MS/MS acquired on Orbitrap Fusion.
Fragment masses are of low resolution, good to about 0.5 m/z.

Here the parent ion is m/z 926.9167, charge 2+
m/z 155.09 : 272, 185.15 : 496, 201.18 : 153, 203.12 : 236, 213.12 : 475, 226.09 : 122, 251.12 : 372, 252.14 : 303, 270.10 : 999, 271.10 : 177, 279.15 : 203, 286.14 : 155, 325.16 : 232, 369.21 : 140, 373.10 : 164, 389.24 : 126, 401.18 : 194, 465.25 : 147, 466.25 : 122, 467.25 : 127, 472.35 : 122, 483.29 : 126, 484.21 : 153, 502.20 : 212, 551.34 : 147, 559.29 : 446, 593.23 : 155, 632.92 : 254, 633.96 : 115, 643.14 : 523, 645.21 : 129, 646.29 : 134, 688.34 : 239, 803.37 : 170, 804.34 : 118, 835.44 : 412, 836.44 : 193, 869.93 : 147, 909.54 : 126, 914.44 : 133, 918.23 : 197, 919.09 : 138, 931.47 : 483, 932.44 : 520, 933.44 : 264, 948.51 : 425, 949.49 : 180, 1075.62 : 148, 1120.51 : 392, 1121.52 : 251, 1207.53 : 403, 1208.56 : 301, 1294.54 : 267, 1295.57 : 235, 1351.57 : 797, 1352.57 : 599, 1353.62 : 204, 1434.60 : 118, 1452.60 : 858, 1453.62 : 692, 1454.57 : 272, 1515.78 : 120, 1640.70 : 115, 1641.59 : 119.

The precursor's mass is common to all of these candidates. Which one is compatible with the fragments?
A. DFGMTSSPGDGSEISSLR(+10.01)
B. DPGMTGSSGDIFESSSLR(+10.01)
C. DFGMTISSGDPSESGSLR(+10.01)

Chosen: B (DPGMTGSSGDIFESSSLR(+10.01)). Count of matched b and y ions: 2 for A, 17 for B and 2 for C.

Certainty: confident
Matched peaks: {"185.15": "y1+", "213.12": "b2+", "270.10": "b3+", "373.10": "a4+", "401.18": "b4+", "472.35": "y4+", "484.21": "b5-H2O+", "502.20": "b5+", "559.29": "y5+", "646.29": "b7+", "688.34": "y6+", "835.44": "y7+", "836.44": "y7+ iso1", "918.23": "prec-H2O++", "931.47": "y8-NH3+", "948.51": "y8+", "949.49": "y8+ iso1", "1120.51": "y10+", "1121.52": "y10+ iso1", "1207.53": "y11+", "1208.56": "y11+ iso1", "1294.54": "b13+ or y12+", "1351.57": "y13+", "1352.57": "y13+ iso1", "1434.60": "y14-H2O+", "1452.60": "y14+", "1453.62": "y14+ iso1", "1640.70": "y16+", "1641.59": "y16+ iso1"}